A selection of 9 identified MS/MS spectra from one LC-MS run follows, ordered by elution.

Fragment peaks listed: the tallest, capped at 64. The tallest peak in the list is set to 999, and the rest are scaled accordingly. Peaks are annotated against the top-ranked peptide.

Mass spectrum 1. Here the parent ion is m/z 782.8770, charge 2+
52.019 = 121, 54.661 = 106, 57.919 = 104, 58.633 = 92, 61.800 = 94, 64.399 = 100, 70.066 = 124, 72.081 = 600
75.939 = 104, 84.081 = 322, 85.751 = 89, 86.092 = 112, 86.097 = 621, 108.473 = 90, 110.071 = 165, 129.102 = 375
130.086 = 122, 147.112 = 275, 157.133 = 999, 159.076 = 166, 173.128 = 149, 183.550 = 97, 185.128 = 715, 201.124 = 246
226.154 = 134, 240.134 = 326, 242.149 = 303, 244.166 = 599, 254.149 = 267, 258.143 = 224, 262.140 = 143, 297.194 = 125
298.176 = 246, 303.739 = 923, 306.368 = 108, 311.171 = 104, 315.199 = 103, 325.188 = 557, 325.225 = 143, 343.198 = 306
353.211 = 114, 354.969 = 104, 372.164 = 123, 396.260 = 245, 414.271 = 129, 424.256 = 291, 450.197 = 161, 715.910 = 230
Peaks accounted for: y1 (147.112) | y2 (262.140) | y4 (450.197) | b2 (185.128) | b3 (242.149) | b4 (343.198) | y1-H2O (129.102) | y1-NH3 (130.086) | b4-H2O (325.188) | b5-H2O (424.256) | a2 (157.133) | GT internal (159.076) | TV-CO internal (173.128) | TV internal (201.124) | GTV-H2O internal (240.134) | GTV internal (258.143) | V immonium (72.081) | K-NH3 immonium (84.081) | L/I immonium (86.097)
Peptide call: ALGTVTTGQGNNGMDK picked at isotope +1
How sure: fairly confident
Protein match: Lipid II isoglutaminyl synthase (glutamine-hydrolyzing) subunit GatD (gatD, A0ABM9MTZ4)
Measured neutral mass: 1563.739 Da (M+1 peak)

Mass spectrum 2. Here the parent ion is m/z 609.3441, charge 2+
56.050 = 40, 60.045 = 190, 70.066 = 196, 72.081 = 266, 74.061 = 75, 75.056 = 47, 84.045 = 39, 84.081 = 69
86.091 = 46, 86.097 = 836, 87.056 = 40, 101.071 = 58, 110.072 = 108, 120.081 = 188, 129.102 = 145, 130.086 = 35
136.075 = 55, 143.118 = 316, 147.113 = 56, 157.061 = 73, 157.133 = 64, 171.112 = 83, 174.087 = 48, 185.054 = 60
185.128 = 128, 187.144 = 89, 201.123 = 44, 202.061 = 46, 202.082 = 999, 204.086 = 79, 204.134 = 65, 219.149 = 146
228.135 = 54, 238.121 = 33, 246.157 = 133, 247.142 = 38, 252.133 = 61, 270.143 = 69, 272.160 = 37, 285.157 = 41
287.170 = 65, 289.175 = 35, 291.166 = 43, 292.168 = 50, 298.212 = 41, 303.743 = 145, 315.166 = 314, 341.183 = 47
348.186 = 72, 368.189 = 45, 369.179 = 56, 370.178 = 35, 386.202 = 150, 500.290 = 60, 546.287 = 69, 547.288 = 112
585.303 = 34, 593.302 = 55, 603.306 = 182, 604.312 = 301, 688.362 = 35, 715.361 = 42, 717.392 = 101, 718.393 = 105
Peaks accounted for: y1 (147.113) | y2 (204.134) | y3 (291.166) | y4 (348.186) | y6 (546.287) | y7 (603.306) | b2 (202.082) | b3 (315.166) | b4 (386.202) | y1-H2O (129.102) | y1-NH3 (130.086) | y7-H2O (585.303) | b2-NH3 (185.054) | b4-H2O (368.189) | b4-NH3 (369.179) | a1 (60.045) | a2 (174.087) | a3 (287.170) | LG-CO internal (143.118) | IA-CO internal (157.133) | LG internal (171.112) | IA internal (185.128) | NI internal (228.135) | IAL internal (298.212) | P immonium (70.066) | T immonium (74.061) | K-NH3 immonium (84.081) | L/I immonium (86.097) | N immonium (87.056) | y6 isotope (547.288) | y7 isotope (604.312)
Peptide call: SNIALLGPTGSGK picked at isotope +3
How sure: confident
Protein match: ATP-dependent Clp protease ATP-binding subunit ClpX (clpX, A0A3F3GX74)
Measured neutral mass: 1216.674 Da (M+3 peak)

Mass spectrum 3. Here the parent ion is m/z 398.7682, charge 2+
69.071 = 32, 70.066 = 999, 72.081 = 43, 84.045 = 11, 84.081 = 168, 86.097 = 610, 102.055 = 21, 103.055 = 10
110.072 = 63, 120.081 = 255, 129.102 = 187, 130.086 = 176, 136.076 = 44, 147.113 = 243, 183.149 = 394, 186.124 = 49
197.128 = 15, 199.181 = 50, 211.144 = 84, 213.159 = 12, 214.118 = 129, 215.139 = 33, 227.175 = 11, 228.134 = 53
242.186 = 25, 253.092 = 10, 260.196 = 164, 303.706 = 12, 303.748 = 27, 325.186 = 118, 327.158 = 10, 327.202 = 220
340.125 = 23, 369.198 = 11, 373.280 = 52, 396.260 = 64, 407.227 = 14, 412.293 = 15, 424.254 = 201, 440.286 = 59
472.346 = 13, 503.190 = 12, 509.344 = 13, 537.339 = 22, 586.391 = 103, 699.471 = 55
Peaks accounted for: y1 (147.113) | y2 (260.196) | y3 (373.280) | y4 (472.346) | y5 (586.391) | y6 (699.471) | b2 (211.144) | b3 (325.186) | b4 (424.254) | b5 (537.339) | y1-H2O (129.102) | y1-NH3 (130.086) | y2-H2O (242.186) | b4-NH3 (407.227) | a2 (183.149) | a4 (396.260) | a5 (509.344) | NV-CO internal (186.124) | II-CO internal (199.181) | VI internal (213.159) | NV internal (214.118) | II internal (227.175) | IN internal (228.134) | INV internal (327.202) | INVI internal (440.286) | P immonium (70.066) | V immonium (72.081) | K-NH3 immonium (84.081) | L/I immonium (86.097)
Peptide call: PINVIIK
How sure: confident
Protein match: Valine--tRNA ligase (valS, A0A3F3GZL7)
Measured neutral mass: 795.522 Da

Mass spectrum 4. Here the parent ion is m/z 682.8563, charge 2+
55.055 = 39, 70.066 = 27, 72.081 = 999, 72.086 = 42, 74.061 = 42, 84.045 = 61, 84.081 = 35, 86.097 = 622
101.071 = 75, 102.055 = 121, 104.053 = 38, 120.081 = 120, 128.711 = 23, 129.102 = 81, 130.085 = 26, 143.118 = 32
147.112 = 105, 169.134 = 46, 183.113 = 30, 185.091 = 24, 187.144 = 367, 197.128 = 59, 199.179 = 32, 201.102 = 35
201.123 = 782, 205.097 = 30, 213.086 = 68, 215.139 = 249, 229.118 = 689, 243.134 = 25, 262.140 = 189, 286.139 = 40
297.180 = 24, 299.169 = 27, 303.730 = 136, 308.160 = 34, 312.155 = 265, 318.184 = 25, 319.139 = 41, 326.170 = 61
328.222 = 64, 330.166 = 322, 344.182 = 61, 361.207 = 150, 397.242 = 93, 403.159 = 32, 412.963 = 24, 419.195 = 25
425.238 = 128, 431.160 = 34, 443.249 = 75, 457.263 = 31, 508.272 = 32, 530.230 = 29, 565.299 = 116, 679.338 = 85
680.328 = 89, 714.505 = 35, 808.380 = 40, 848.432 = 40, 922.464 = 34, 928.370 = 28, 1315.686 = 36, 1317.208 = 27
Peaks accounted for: y1 (147.112) | y2 (262.140) | y3 (361.207) | y4 (508.272) | y5 (565.299) | y6 (679.338) | y7 (808.380) | b2 (229.118) | b3 (330.166) | b4 (443.249) | y1-H2O (129.102) | y1-NH3 (130.085) | y3-NH3 (344.182) | b3-H2O (312.155) | b4-H2O (425.238) | a2 (201.123) | TL-CO internal (187.144) | TL-H2O internal (197.128) | GF internal (205.097) | TL internal (215.139) | LE internal (243.134) | NGF internal (319.139) | TLL internal (328.222) | ETLL internal (457.263) | V immonium (72.081) | T immonium (74.061) | E-H2O immonium (84.045) | K-NH3 immonium (84.081) | L/I immonium (86.097) | E immonium (102.055) | F immonium (120.081)
Peptide call: VETLLENGFVDK picked at isotope +1
How sure: fairly confident
Protein match: Acetyl-coenzyme A carboxylase carboxyl transferase subunit beta (accD, A0A3F3HG16)
Measured neutral mass: 1363.698 Da (M+1 peak)

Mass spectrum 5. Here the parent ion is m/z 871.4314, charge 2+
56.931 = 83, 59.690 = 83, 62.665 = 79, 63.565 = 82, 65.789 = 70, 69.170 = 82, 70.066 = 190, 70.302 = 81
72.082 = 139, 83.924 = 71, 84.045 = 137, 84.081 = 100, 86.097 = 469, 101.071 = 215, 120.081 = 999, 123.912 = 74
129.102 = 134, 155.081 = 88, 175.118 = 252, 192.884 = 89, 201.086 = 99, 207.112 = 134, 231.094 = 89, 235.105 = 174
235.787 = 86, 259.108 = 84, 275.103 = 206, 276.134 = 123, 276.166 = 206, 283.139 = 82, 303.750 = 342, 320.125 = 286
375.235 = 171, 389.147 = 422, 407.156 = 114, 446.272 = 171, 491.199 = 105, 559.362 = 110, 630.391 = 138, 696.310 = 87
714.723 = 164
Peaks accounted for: y1 (175.118) | y2 (276.166) | y3 (375.235) | y4 (446.272) | y5 (559.362) | y6 (630.391) | b3 (320.125) | b4 (407.156) | b4-H2O (389.147) | FS-CO internal (207.112) | FS internal (235.105) | FQ internal (276.134) | V immonium (72.082) | Q-NH3 immonium (84.045) | L/I immonium (86.097) | Q immonium (101.071) | F immonium (120.081)
Peptide call: DGFSFQTGSGGAALAVTR
How sure: fairly confident
Measured neutral mass: 1740.848 Da
Specificity: one end was not made by the enzyme

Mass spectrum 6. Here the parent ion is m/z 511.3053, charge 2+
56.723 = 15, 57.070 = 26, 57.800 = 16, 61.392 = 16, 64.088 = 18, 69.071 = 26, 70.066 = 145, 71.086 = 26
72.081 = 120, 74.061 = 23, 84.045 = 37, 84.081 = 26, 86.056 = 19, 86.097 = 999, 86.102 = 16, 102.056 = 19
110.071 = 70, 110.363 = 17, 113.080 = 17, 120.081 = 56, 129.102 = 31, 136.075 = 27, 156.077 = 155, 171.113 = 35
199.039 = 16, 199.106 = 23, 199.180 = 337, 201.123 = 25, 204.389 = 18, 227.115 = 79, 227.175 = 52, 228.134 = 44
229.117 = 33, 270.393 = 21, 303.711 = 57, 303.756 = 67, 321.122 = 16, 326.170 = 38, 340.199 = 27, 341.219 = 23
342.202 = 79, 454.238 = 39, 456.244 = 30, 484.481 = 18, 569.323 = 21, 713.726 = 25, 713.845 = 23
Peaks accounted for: y1 (156.077) | y2 (227.115) | y3 (340.199) | y4 (454.238) | b2 (227.175) | b3 (342.202) | a2 (199.180) | ID-CO internal (201.123) | IN internal (228.134) | ID internal (229.117) | LIN internal (341.219) | DLIN internal (456.244) | L/I immonium (86.097) | H immonium (110.071)
Peptide call: IIDLINLAH
How sure: confident
Protein match: P-type Cu(+) transporter (FTRO_0100060, A0A3F3HHY2)
Measured neutral mass: 1020.596 Da
Specificity: one end was not made by the enzyme

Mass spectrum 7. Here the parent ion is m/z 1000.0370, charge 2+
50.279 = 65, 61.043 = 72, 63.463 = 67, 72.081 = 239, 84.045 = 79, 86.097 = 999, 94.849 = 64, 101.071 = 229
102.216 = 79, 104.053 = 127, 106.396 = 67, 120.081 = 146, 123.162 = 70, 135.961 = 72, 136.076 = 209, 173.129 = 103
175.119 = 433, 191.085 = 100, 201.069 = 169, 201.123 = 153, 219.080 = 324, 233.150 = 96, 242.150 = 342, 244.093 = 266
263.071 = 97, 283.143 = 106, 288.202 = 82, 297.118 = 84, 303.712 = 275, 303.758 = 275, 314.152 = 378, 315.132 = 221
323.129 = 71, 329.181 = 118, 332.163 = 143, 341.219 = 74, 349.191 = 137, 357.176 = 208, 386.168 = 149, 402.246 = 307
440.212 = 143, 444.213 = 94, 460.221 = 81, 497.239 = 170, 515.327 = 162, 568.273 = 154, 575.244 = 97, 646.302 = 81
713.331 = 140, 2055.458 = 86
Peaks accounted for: y1 (175.119) | y2 (288.202) | y3 (402.246) | y4 (515.327) | b2 (219.080) | b3 (332.163) | b4 (460.221) | b5 (575.244) | b2-H2O (201.069) | b3-H2O (314.152) | a2 (191.085) | SI-CO internal (173.129) | SI internal (201.123) | IQ internal (242.150) | QD internal (244.093) | QDA internal (315.132) | SIQ internal (329.181) | LIN internal (341.219) | IQD internal (357.176) | QDAA internal (386.168) | V immonium (72.081) | Q-NH3 immonium (84.045) | L/I immonium (86.097) | Q immonium (101.071) | M immonium (104.053)
Peptide call: MSIQDAATVTPQQLINIR
How sure: fairly confident
Protein match: DNA-directed RNA polymerase subunit beta (rpoB, A0A3F3HHE0)
Measured neutral mass: 1998.059 Da

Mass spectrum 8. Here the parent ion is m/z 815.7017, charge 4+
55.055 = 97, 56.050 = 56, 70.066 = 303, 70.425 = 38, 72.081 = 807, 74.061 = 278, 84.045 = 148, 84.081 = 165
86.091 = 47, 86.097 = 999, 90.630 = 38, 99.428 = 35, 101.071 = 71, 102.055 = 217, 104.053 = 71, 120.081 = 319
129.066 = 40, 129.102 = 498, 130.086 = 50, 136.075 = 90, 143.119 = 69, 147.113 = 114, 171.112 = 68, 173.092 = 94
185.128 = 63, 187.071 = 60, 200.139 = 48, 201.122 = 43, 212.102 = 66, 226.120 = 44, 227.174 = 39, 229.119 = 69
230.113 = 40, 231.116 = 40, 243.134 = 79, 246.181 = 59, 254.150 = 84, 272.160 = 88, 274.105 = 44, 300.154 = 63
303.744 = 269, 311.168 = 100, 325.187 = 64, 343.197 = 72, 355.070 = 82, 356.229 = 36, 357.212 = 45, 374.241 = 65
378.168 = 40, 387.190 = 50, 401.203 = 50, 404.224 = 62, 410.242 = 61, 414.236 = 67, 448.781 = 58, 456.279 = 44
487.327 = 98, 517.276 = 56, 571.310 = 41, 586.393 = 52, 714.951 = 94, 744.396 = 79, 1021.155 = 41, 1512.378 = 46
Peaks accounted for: y1 (147.113) | y1++ (74.061) | y2 (246.181) | y3 (374.241) | y4 (487.327) | y5 (586.393) | y8++ (448.781) | y28++++ (744.396) | b5 (517.276) | y1-H2O (129.102) | y1-NH3 (130.086) | y3-H2O (356.229) | y3-NH3 (357.212) | AV-CO internal (143.119) | AV internal (171.112) | TA internal (173.092) | IA internal (185.128) | GE internal (187.071) | VT internal (201.122) | PN internal (212.102) | LI internal (227.174) | VE internal (229.119) | TQ internal (230.113) | EL internal (243.134) | AVT-H2O internal (254.150) | AVT internal (272.160) | ESG internal (274.105) | GEL internal (300.154) | AVTA internal (343.197) | FTE internal (378.168) | SGEL internal (387.190) | TAVE internal (401.203) | PNVV internal (410.242) | P immonium (70.066) | V immonium (72.081) | E-H2O immonium (84.045) | K-NH3 immonium (84.081) | L/I immonium (86.097) | Q immonium (101.071) | E immonium (102.055) | M immonium (104.053) | F immonium (120.081)
Peptide call: KVGMTQVFTESGELIAVTAVEATPNVVLQVK picked at isotope +1
How sure: fairly confident
Protein match: Large ribosomal subunit protein uL3 (rplC, A0A3F3H460)
Measured neutral mass: 3258.778 Da (M+1 peak)

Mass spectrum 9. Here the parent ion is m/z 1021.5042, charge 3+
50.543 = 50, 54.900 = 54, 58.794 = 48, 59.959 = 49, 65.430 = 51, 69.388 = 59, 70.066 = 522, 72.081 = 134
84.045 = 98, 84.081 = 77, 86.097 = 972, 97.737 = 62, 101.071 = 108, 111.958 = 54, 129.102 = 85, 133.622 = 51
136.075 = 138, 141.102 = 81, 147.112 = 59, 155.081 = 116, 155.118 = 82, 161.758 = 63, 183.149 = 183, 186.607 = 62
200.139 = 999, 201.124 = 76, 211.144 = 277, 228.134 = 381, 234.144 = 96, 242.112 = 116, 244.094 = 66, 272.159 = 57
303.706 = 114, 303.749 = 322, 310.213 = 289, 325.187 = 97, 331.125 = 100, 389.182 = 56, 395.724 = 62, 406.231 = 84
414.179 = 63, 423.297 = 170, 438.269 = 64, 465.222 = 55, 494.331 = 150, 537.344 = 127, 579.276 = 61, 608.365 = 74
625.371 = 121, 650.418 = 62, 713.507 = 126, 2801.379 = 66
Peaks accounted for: y1 (147.112) | y2 (234.144) | y4 (406.231) | y11++ (579.276) | b2 (228.134) | b3 (325.187) | b4 (438.269) | b5 (537.344) | b6 (650.418) | y1-H2O (129.102) | a2 (200.139) | PG internal (155.081) | IP-CO internal (183.149) | SL internal (201.124) | IP internal (211.144) | PGS internal (242.112) | QD internal (244.094) | SLA internal (272.159) | PIV internal (310.213) | SQD internal (331.125) | PGSF internal (389.182) | IPIV internal (423.297) | PIVLA internal (494.331) | PIVLAM internal (625.371) | P immonium (70.066) | V immonium (72.081) | E-H2O immonium (84.045) | K-NH3 immonium (84.081) | L/I immonium (86.097) | Q immonium (101.071) | Y immonium (136.075)
Peptide call: NIPIVLAMYDTASQDSLAPGSFYAEATSK picked at isotope +2
How sure: fairly confident
Measured neutral mass: 3061.491 Da (M+2 peak)

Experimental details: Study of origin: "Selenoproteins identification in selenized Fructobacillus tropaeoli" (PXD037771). The sample analysed here came from Fructobacillus tropaeoli. Cell-free extract separated by SEC (Superdex 200) with ICP-MS detection of Se; main peak collected, reduced (DTT), alkylated (iodoacetamide), trypsin digested on filter; nanoLC C18 90 min gradient, Q Exactive HF MS/MS. Conditions of this sample: strain: CRL 2034; material: cell-free extract; medium: MRSf; time: 24 h growth; extract: size-exclusion chromatography selenium peak fraction, trypsin digest. Proteins were digested with trypsin. MS/MS on Q Exactive HF, fragmentation by HCD.